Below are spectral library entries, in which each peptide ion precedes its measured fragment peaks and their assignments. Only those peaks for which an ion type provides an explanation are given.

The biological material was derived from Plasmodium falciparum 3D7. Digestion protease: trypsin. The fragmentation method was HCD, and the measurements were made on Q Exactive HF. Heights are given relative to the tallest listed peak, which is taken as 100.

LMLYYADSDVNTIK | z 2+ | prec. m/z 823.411
129.10 : 24 y1-H2O
130.09 : 9 y1-NH3
136.08 : 91 Y immonium
147.11 : 16 y1
187.07 : 5 int. AD
197.13 : 13 int. TI-H2O
215.14 : 7 int. TI
216.10 : 6 int. NT
217.14 : 77 a2
235.11 : 6 int. YA
245.13 : 100 b2
249.16 : 23 int. LY-CO
260.19 : 5 y2
277.15 : 22 int. LY
299.14 : 13 int. YY-CO
315.16 : 4 int. VNT
327.13 : 9 int. YY
358.22 : 22 b3
361.24 : 8 y3
398.17 : 7 int. YYA
408.19 : 8 int. MLY
440.22 : 9 int. LYY
458.26 : 4 y4-NH3
475.29 : 20 y4
574.36 : 14 y5
776.41 : 11 y7
891.45 : 19 y8
962.48 : 31 y9
1125.55 : 26 y10
1288.59 : 11 y11
Confidence: 99%

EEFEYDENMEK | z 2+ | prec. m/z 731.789
102.06 : 15 a1
120.08 : 100 F immonium
129.10 : 13 y1-H2O
130.09 : 7 y1-NH3
136.08 : 14 Y immonium
147.11 : 13 y1
231.10 : 26 a2
241.08 : 15 b2-H2O
245.08 : 5 int. DE
246.09 : 4 int. NM
249.12 : 17 int. EF-CO
258.14 : 9 y2-H2O
259.09 : 26 b2
276.16 : 7 y2
277.12 : 27 int. EF
279.10 : 3 int. YD
359.12 : 10 int. DEN
375.13 : 5 int. ENM
388.15 : 11 b3-H2O
406.16 : 3 b3
407.20 : 9 y3
408.14 : 3 int. EYD
521.24 : 13 y4
522.18 : 3 int. YDEN
632.27 : 4 y5-H2O
650.28 : 11 y5
765.31 : 20 y6
928.37 : 30 y7
1039.40 : 7 y8-H2O
1057.41 : 11 y8
1204.48 : 7 y9
Confidence: 99%

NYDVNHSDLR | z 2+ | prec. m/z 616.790
86.10 : 32 L/I immonium
87.06 : 6 a1
88.04 : 8 D immonium
110.07 : 14 H immonium
136.08 : 34 Y immonium
158.09 : 6 y1-NH3
175.12 : 33 y1
250.12 : 41 a2
252.11 : 5 int. NH
261.09 : 9 b2-NH3
271.18 : 6 y2-NH3
278.11 : 27 b2
288.20 : 100 y2
376.12 : 5 b3-NH3
393.14 : 16 b3
490.27 : 11 y4
627.32 : 15 y5
741.36 : 26 y6
840.43 : 15 y7
955.46 : 26 y8
Confidence: 99%

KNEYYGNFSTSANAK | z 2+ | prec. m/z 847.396
120.08 : 19 F immonium
129.10 : 100 y1-H2O
130.09 : 22 y1-NH3
136.08 : 52 Y immonium
147.11 : 29 y1
200.14 : 10 y2-H2O
218.15 : 42 y2
226.12 : 23 b2-NH3
243.14 : 16 b2
315.16 : 25 y3-NH3
332.19 : 27 y3
354.17 : 23 b3-H2O
372.19 : 10 b3
403.23 : 19 y4
490.26 : 21 y5
518.23 : 14 b4-NH3
591.31 : 22 y6
653.30 : 10 y12-NH3^2
678.34 : 35 y7
698.32 : 15 b5
825.41 : 23 y8
838.88 : 20 prec-NH3^2
852.34 : 13 b7-NH3
869.38 : 14 b7
996.48 : 77 y10
1016.43 : 11 b8
1159.54 : 51 y11
1322.59 : 14 y12
1451.65 : 16 y13
1565.68 : 20 y14
Confidence: 99%

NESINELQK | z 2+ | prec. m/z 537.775
84.04 : 19 E-H2O immonium
84.08 : 65 K-NH3 immonium
86.10 : 100 L/I immonium
87.06 : 27 a1
101.07 : 10 Q immonium
102.06 : 43 E immonium
129.10 : 59 y1-H2O
130.09 : 16 y1-NH3
147.11 : 30 y1
201.12 : 31 int. SI
216.10 : 51 a2
226.08 : 25 b2-H2O
227.07 : 8 b2-NH3
228.13 : 5 int. IN
242.15 : 5 int. LQ
244.09 : 56 b2
257.16 : 11 y2-H2O
258.14 : 21 y2-NH3
275.17 : 17 y2
313.11 : 10 b3-H2O
315.17 : 6 int. SIN
357.18 : 17 int. INE
388.26 : 14 y3
444.21 : 11 b4
517.30 : 9 y4
614.32 : 6 y5-NH3
631.34 : 26 y5
744.43 : 12 y6
831.46 : 35 y7
Confidence: 99%

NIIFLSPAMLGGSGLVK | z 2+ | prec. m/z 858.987
120.08 : 19 F immonium
129.10 : 11 y1-H2O
130.09 : 9 y1-NH3
141.10 : 6 int. PA-CO
147.11 : 8 y1
169.10 : 10 int. PA
183.11 : 11 int. LS-H2O
200.14 : 96 a2
201.12 : 6 int. LS
228.13 : 100 b2
233.16 : 15 int. IF-CO
246.18 : 5 y2
261.16 : 19 int. IF
300.14 : 7 int. PAM
315.16 : 5 int. LGGS
341.22 : 59 b3
374.24 : 5 int. IIF
416.28 : 6 y4
488.29 : 18 b4
560.34 : 9 y6
617.36 : 29 y7
730.44 : 15 y8
861.48 : 8 y9
1029.57 : 58 y11
1116.60 : 45 y12
1229.68 : 22 y13
1376.76 : 24 y14
1489.82 : 8 y15
Confidence: 99%